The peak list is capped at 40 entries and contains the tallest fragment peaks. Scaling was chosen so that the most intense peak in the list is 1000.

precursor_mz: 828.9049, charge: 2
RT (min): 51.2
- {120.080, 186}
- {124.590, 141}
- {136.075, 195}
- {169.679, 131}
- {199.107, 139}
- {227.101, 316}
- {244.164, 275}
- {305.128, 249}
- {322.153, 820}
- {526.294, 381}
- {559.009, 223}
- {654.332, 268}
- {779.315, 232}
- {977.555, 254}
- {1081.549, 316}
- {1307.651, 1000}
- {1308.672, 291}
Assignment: WYPELQADQPNAPK
Estimated confidence: good, 90%
Could also be: nothing close
Modified residues: none
Theoretical neutral mass: 1655.7944 Da
Matched intensity: 68%
Bonds covered: 4 of 13
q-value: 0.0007
Order not fixed by the main ion series: W1-Y2, P3-E4, L5-Q9, P10-A12, P13-K14
Matched peaks:
136.075 → imm Y
199.107 → internal PE-CO
227.101 → internal PE
244.164 → y2
322.153 → a2
526.294 → y5
654.332 → y12 2+
1081.549 → y10
1307.651 → y12

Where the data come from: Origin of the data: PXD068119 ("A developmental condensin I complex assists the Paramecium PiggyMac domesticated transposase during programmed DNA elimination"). Organism(s): Paramecium tetraurelia. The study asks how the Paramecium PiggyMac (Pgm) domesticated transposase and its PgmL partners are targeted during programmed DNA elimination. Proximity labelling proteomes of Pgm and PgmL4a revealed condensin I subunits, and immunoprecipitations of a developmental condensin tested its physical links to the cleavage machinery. The protein sample was treated with trypsin for digestion. The instrument used was timsTOF Pro 2.